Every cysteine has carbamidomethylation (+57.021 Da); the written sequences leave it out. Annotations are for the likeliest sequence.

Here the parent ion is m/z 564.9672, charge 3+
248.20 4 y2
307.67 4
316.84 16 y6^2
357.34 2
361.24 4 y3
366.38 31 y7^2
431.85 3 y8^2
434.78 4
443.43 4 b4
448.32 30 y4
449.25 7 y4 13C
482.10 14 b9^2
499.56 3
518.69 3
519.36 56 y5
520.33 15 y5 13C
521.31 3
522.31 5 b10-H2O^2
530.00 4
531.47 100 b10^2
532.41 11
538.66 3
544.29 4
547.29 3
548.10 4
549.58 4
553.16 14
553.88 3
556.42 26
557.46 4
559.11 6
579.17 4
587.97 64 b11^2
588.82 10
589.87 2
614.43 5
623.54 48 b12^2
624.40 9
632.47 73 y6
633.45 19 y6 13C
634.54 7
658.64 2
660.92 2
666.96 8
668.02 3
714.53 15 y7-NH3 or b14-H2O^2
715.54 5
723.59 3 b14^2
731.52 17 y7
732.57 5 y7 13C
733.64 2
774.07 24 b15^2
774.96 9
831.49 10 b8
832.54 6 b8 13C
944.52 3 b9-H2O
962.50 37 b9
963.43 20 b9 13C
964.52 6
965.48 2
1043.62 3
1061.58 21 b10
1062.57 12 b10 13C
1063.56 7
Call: FPVVSEDGMVLASITK (0.99)
Modifications: none; Elemental formula: C76H125N17O24S; Mass error: -0.4 ppm; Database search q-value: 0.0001; Order not shown by the fragments: F1-V4, S5-G8

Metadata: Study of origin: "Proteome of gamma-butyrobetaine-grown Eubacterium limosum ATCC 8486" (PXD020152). Species of origin: Eubacterium limosum. Conditions of this sample: strain: ATCC 8486; genome: CP019962.1; material: cells; treatment: gamma-butyrobetaine as growth substrate; dose: 50 mM; medium: defined anaerobic low salt medium. The digesting enzyme was trypsin. The mass spectrometer was Orbitrap Fusion. The fragment scans are low resolution (about ±0.5 m/z).